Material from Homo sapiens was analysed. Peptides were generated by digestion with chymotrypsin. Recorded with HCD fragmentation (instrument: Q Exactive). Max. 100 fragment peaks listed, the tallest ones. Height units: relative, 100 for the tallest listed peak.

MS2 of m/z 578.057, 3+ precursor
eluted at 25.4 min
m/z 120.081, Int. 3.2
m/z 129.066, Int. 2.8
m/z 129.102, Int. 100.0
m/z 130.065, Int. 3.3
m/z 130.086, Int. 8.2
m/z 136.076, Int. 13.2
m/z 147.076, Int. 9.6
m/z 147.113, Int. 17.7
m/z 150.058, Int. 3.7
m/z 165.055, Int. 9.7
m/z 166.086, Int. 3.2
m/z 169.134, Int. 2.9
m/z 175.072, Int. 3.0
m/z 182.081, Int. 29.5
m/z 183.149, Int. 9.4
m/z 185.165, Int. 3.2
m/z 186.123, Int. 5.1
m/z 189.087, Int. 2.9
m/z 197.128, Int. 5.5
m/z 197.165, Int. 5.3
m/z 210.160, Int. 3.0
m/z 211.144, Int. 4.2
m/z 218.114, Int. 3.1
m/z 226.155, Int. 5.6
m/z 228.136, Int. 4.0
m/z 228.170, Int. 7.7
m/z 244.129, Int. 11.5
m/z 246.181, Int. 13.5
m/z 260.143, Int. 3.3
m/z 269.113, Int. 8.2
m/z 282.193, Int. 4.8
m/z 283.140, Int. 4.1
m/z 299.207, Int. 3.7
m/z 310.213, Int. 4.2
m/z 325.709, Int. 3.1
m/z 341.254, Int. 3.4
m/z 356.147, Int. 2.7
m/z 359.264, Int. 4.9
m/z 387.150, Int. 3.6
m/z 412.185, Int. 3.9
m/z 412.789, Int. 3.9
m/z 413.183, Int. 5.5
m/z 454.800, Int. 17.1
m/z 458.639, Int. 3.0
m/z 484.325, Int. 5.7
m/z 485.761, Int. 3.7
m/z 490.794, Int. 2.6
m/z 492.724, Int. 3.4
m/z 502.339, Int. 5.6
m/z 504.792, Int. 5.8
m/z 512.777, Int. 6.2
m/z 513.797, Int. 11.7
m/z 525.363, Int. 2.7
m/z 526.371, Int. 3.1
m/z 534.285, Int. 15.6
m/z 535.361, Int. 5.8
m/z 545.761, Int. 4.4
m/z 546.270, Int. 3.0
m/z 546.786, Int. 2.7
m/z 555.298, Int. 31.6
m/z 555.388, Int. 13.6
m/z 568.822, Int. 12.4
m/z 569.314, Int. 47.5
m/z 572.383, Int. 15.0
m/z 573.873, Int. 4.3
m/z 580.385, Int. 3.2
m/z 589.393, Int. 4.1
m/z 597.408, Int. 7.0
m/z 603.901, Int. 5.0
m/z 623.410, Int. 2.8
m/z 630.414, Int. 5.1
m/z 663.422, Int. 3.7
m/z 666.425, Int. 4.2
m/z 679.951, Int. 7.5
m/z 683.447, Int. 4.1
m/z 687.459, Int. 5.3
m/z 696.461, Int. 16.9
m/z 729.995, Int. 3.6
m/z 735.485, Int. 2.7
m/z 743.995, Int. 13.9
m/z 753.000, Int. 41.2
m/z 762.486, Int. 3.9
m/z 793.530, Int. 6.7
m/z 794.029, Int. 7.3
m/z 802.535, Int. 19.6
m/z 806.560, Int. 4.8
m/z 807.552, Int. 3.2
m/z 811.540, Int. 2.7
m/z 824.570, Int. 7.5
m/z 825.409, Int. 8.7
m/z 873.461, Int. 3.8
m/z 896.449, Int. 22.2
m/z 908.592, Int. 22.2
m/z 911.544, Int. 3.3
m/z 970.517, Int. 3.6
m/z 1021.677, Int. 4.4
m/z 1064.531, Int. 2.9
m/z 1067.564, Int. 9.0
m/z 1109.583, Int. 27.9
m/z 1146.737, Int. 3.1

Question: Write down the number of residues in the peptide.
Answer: 16 amino acid residues.

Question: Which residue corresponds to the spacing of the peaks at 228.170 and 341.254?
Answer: The step is 113.084; leucine or isoleucine (L/I) has residue mass 113.084 and matches it.

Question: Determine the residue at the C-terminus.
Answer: Lysine [K].

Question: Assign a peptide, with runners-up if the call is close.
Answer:
#1 KVLGKGKLPKQPVIVK, probability 99%

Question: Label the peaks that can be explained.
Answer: 147.113: y1+ +K; 246.181: y2+ +V; 359.264: y3+ +I; 555.388: y5+ +PV; 683.447: y6+ +Q; 811.540: y7+ +K; 908.592: y8+ +P; 454.800: y8++; 1021.677: y9+ +L; 603.901: y11++ +GK; 696.461: y13++ +GK; 753.000: y14++ +L; 502.339: y14+++; 802.535: y15++ +V; 535.361: y15+++; 228.170: b2+ +KV; 341.254: b3+ +L; 526.371: b5+ +GK; 824.570: b8+ +GKL; 412.789: b8++; 525.363: b10++ +PK; 589.393: b11++ +Q; 687.459: b13++ +PV; 743.995: b14++ +I; 793.530: b15++ +V; 129.102: y1-H2O+; 130.086: y1-NH3+; 666.425: y6-NH3+; 794.029: y15-NH3++; 210.160: b2-H2O+; 211.144: b2-NH3+; 806.560: b8-H2O+; 807.552: b8-NH3+; 580.385: b11-H2O++; 735.485: b14-NH3++; 572.383: p-NH3+++; 299.207: internal LGK; 310.213: internal PVI; 663.422: internal PKQPVI